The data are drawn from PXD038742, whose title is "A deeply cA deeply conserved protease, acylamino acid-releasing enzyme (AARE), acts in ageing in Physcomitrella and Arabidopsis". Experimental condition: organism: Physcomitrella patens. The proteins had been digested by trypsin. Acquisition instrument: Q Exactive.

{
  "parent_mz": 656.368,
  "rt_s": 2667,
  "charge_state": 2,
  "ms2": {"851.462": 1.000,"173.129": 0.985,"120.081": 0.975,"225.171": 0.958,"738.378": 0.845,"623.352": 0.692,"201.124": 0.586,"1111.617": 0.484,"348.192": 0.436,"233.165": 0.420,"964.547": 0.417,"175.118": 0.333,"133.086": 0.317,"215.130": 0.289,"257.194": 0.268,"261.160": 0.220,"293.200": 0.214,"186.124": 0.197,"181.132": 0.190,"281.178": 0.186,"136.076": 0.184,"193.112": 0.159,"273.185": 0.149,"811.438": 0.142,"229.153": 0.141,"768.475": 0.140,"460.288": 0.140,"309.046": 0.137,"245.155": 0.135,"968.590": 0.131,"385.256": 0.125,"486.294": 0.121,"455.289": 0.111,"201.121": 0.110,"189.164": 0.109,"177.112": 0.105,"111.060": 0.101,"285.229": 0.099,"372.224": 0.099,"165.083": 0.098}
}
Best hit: SIFLLDYTLAR
Match probability: 99%
Mods: none | Elemental formula: C62H98N14O17 | Explained intensity: 61% | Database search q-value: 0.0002 | From protein: U3 small nucleolar RNA-associated protein 13 C-terminal domain-containing protein (LOC112296076, A9TRZ2) | Observed mass: 1310.721 Da | Order not fixed by the main ion series: S1-I2, T8-A10
What each peak is:
mz,ion
120.081,Imm-F
136.076,Imm-Y
173.129,a2
175.118,y1
201.124,b2
233.165,internal IF-CO
261.160,internal IF
348.192,b3
460.288,y4
623.352,y5
738.378,y6
851.462,y7
964.547,y8
1111.617,y9